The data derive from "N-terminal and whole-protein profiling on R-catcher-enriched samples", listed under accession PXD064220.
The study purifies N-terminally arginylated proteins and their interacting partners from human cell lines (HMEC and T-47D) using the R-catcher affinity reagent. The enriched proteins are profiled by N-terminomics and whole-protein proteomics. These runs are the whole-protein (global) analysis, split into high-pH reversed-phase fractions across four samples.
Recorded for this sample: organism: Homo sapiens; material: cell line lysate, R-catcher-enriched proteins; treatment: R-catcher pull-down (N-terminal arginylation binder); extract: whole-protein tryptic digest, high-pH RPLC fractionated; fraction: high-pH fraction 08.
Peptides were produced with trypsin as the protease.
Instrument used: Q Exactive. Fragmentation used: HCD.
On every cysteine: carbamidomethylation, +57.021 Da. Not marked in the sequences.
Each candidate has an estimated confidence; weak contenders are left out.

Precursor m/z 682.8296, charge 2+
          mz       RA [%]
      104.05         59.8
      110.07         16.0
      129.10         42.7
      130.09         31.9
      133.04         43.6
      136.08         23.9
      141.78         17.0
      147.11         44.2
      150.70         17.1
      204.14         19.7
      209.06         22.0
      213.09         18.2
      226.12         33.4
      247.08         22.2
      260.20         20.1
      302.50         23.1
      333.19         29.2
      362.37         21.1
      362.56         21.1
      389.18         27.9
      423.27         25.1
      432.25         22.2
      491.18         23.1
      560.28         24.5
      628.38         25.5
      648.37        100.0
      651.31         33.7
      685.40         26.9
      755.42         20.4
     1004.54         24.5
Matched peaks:
147.11	y1+ +K
260.20	y2+ +I
423.27	y3+ +Y
648.37	y5+ +PQ
1004.54	y9+
247.08	b2+ +MD
129.10	y1-H2O+
130.09	y1-NH3+
389.18	internal PQY
104.05	imm. M
136.08	imm. Y
Top candidate: MDNGEGLPQYIK
How sure: near certain
Monoisotopic mass: 1363.6442 Da
Error: +0.3 ppm
Share of listed intensity explained: 48%
Bonds covered: 6 of 11
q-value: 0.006
Measured neutral mass: 1363.645 Da